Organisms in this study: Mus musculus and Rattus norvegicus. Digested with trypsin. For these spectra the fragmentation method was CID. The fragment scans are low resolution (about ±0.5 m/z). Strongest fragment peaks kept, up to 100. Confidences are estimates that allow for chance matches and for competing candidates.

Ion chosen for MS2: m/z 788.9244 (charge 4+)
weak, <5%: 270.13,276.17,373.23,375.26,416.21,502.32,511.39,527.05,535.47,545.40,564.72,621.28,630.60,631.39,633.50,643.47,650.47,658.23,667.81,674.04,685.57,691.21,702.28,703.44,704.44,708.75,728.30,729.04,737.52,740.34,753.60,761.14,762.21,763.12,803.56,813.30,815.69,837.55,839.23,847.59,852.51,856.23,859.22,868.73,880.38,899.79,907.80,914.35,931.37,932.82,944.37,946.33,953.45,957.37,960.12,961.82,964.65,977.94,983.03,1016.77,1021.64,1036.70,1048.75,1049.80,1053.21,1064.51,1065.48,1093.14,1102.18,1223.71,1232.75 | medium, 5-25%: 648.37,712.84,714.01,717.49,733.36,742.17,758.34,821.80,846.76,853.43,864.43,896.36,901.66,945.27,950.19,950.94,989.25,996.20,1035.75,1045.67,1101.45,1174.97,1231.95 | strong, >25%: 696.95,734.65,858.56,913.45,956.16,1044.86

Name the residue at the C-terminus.
Arginine [R].

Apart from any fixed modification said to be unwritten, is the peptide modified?
The answer is no.

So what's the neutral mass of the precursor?
A neutral mass of 3151.668 Da follows from (m/z − 1.00728) × 4.

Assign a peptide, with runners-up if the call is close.
TSVQFQNFLPTVVHPGDLQTQLAVQTKR, probability 99%

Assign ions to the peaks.
y(5) (631.39), y(6) (702.28), y(15)²⁺ (846.76), y(16)²⁺ (896.36), y(18)²⁺ (996.20), y(19)³⁺ (696.95), y(20)²⁺ (1101.45), y(20)³⁺ (734.65), y(22)²⁺ (1231.95), y(22)³⁺ (821.80), y(23)³⁺ (864.43), y(24)³⁺ (913.45), y(25)³⁺ (956.16), b(4) (416.21), b(9) (1065.48), y(25)-H2O³⁺ or y(25)-NH3³⁺ (950.19), y(19)²⁺ or y(9) (1044.86)